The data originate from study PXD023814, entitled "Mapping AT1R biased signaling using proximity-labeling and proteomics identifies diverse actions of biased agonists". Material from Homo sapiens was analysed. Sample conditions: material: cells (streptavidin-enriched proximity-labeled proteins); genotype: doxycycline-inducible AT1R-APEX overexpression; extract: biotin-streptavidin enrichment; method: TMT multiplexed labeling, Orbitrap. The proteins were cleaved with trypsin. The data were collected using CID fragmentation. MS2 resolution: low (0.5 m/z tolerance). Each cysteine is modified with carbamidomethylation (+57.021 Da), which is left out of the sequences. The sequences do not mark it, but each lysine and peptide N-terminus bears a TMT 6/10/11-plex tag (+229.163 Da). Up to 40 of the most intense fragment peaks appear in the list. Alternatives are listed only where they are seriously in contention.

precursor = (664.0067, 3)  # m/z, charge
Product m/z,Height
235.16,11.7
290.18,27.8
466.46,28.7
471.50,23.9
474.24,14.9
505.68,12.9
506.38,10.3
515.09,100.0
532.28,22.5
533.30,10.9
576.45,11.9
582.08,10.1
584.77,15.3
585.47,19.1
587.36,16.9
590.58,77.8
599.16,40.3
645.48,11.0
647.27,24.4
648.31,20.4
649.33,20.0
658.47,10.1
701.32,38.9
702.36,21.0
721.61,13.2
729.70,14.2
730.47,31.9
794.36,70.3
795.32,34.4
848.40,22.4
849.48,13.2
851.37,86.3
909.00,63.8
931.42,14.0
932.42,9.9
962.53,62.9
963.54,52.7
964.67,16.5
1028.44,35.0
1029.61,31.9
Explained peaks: [(290.18, "y2 +DR"), (532.28, "y4 +LE"), (647.27, "y5 +D"), (794.36, "y6 +F"), (931.42, "y7 +H"), (466.46, "y7++"), (1028.44, "y8 +P"), (515.09, "y8++"), (645.48, "y10++ +FN"), (474.24, "b2 +IM"), (587.36, "b3 +I"), (701.32, "b4 +N"), (848.40, "b5 +F"), (962.53, "b6 +N"), (599.16, "b8++ +PH"), (729.70, "b10++ +FD"), (851.37, "b12++ +LE"), (505.68, "y8-H2O++"), (795.32, "y6 isotope"), (849.48, "b5 isotope"), (932.42, "y7 isotope")]
Best hit: IMINFNPHFDLEDR [secure, 99%]
Modifications: only the fixed ones | Theoretical neutral mass: 1988.9981 Da | Precursor error: +0.1 ppm | Intensity explained: 60%